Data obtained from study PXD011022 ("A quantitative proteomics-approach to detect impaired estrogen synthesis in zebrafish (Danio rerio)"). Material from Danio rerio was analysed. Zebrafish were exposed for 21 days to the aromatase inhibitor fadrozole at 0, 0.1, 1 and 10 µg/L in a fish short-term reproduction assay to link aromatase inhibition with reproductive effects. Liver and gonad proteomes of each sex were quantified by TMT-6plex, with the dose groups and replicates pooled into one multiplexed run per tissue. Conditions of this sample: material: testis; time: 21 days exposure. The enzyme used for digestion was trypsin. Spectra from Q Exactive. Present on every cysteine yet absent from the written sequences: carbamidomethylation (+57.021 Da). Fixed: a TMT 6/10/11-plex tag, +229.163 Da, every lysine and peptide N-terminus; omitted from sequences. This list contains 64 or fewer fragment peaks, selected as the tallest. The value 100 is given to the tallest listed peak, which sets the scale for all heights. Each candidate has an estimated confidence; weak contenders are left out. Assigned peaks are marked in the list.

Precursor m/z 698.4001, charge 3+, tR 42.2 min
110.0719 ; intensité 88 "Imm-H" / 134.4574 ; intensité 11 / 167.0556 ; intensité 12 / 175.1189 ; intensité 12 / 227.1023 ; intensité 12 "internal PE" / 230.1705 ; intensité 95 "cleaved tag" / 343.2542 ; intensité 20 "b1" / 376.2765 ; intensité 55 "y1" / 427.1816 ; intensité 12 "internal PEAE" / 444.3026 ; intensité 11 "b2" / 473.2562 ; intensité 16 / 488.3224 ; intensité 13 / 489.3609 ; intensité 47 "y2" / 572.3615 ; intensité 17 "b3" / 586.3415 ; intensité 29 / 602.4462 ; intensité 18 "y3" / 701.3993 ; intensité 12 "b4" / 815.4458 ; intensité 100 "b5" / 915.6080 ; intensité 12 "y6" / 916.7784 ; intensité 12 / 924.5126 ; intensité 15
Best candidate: LTQENHPEAELILK 99%
Monoisotopic mass: 2092.1934 Da
Protein: Spectrin alpha chain, non-erythrocytic 1 (sptan1, A0A8M9PQF2)
Residues: 215-228
Order not fixed by the main ion series: H6-E8, A9-L11